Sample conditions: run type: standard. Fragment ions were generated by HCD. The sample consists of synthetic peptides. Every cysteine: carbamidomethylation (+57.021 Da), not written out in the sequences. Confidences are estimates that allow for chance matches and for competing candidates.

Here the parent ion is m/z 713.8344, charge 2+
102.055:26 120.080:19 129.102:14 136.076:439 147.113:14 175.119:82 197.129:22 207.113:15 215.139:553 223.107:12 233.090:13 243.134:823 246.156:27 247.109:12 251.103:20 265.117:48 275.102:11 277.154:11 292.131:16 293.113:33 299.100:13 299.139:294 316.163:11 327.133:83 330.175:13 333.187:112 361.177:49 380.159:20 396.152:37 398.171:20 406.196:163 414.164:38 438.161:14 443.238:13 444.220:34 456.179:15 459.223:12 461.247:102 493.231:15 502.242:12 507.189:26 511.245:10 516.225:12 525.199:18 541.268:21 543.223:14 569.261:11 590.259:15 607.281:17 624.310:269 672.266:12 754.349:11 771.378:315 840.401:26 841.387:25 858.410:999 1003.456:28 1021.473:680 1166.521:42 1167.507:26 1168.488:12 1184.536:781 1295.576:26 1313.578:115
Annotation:
- y7, 858.410
- b2, 243.134
- y9, 1184.536
- y8, 1021.473
- a2, 215.139
- imm. Y, 136.076
- y6, 771.378
- YY-CO internal, 299.139
- y5, 624.310
- b3, 406.196
- y10, 1313.578
- y3, 333.187
- y4, 461.247
- YY internal, 327.133
- y1, 175.119
- EY-CO internal, 265.117
- y9-H2O, 1166.521
- YYS internal, 414.164
- YYS-H2O internal, 396.152
- y4-NH3, 444.220
- EY internal, 293.113
- y8-H2O, 1003.456
- y2, 246.156
- imm. E, 102.055
- y9-NH3, 1167.507
- y10-H2O, 1295.576
- y7-H2O, 840.401
- y7-NH3, 841.387
- a4, 541.268
- YSF-H2O internal, 380.159
- YSF internal, 398.171
- YS internal, 251.103
- imm. F, 120.080
- y5-NH3, 607.281
- YQ internal, 292.131
- EYY internal, 456.179
- y4-H2O, 443.238
- YS-H2O internal, 233.090
- YS-CO internal, 223.107
- EY-H2O internal, 275.102
- y6-NH3, 754.349
- y3-NH3, 316.163
- b4, 569.261
- y8^2, 511.245
Assignment: LEYYSFYQSAR, probability 99%
Modifications: none
Theoretical neutral mass: 1425.6565 Da
Matched intensity: 95%
Bond coverage: 10 of 10
Measured neutral mass: 1425.654 Da
Order not shown by the fragments: none